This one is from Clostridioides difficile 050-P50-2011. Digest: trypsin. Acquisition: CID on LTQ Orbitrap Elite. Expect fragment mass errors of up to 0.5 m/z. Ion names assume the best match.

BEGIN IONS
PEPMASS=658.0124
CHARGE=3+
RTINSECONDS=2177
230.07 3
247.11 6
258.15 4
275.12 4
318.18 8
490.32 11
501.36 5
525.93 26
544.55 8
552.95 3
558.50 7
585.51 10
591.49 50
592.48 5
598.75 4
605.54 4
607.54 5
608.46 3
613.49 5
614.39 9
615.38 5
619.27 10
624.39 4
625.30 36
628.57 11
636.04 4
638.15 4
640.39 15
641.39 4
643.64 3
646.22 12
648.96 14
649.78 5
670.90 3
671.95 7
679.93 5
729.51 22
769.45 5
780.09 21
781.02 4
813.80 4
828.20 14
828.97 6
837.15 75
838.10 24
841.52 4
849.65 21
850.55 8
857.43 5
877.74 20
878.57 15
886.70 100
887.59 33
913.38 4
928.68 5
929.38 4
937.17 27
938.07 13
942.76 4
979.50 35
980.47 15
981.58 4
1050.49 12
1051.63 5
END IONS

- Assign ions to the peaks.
  275.12	y2
501.36	y4
614.39	y5
857.43	y7
607.54	y10++
671.95	y11++
780.09	y13++
837.15	y14++
886.70	y15++
591.49	y15+++
937.17	y16++
625.30	y16+++
679.93	b12++
849.65	b15++
913.38	b16++
729.51	y6 or y12++
615.38	y5 13C

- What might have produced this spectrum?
  VTVNTDEEKVKDLPEQK (almost certain)

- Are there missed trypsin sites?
  Uncut after K9 and K11; total 2.

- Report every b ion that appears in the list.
  b12, b15 and b16.

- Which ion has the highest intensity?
  m/z 886.70 corresponds to y15++, i.e. the last 15 residues (VNTDEEKVKDLPEQK), charge 2+.

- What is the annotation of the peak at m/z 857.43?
  Ion y7 is the peak at m/z 857.43: the last 7 residues (KDLPEQK), charge 1+.